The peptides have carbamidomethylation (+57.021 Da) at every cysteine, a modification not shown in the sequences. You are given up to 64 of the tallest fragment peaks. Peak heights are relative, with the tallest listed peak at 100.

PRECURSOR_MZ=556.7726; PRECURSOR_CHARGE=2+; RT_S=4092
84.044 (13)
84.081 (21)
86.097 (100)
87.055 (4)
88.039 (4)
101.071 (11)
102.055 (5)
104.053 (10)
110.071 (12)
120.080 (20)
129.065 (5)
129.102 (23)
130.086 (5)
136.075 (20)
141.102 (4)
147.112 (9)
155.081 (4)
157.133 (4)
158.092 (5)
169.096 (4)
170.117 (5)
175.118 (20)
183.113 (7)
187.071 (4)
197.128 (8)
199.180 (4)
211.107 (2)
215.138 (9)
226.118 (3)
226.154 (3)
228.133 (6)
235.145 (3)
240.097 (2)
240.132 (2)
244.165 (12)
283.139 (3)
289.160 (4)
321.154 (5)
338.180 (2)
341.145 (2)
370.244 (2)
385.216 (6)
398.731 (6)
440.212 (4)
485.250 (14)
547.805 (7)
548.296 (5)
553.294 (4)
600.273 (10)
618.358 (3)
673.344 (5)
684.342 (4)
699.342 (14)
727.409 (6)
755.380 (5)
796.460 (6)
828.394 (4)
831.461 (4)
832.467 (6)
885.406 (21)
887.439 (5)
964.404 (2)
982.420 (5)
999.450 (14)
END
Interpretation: INGEVDFYR
Confidence in the match: almost certain, 99%
Precursor error: +0.7 ppm; Bonds covered: 7 of 8; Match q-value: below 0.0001
Interpreted peaks: E-18 immonium (84.044), L/I immonium (86.097), N immonium (87.055), D immonium (88.039), E immonium (102.055), F immonium (120.080), Y immonium (136.075), y1-17 (158.092), y1 (175.118), int GE (187.071), b2-17 (211.107), b2 (228.133), y2-17 (321.154), y2 (338.180), y3 (485.250), y4 (600.273), y5 (699.342), y7 (885.406), y8-17 (982.420), y8 (999.450)

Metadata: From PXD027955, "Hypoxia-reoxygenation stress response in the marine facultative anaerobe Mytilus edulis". The sample was sourced from Mytilus edulis. The sample: material: digestive gland mitochondria; extract: phosphoprotein enrichment; treatment: normoxic control. Peptides were produced with trypsin as the protease. Acquisition instrument: Q Exactive.